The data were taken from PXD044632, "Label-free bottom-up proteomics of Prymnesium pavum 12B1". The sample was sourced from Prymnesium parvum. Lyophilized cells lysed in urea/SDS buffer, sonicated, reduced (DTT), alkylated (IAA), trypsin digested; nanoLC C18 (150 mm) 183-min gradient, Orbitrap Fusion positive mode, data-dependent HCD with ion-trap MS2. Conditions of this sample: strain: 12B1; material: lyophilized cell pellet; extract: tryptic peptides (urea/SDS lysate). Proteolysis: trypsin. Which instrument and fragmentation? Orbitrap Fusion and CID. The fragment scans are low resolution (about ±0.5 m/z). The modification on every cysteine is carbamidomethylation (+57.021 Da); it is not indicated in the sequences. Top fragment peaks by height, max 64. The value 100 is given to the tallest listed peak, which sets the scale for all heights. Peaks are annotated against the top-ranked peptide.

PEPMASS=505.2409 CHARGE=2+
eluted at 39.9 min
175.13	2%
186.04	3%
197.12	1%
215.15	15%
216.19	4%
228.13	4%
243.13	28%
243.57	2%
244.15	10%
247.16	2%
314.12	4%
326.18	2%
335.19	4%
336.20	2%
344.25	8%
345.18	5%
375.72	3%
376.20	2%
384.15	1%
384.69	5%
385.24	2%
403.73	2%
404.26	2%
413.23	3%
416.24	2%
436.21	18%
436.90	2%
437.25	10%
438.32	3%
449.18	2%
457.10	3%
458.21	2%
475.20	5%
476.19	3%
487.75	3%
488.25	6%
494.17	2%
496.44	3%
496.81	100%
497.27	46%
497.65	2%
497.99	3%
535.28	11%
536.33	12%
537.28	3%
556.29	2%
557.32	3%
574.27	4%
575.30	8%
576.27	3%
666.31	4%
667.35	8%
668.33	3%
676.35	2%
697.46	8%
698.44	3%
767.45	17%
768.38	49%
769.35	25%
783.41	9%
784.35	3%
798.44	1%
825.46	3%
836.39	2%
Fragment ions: {"y1+": 175.13, "a2+": 215.15, "b2+": 243.13, "y2+": 335.19, "b3+": 344.25, "y3+": 436.21, "b4+": 475.20, "y4+": 535.28, "b5-H2O+": 556.29, "b5+": 574.27, "y5+": 666.31, "y6+": 767.45}
Candidates:
#1 LETMVTCR - almost certain
Calculated monoisotopic mass: 1008.4732 Da
Precursor mass error: -5.9 ppm
Matched intensity: 23%
Bonds covered: 6 of 7
Protein's organism: Prymnesium parvum
Stretches of unproven order: L1-E2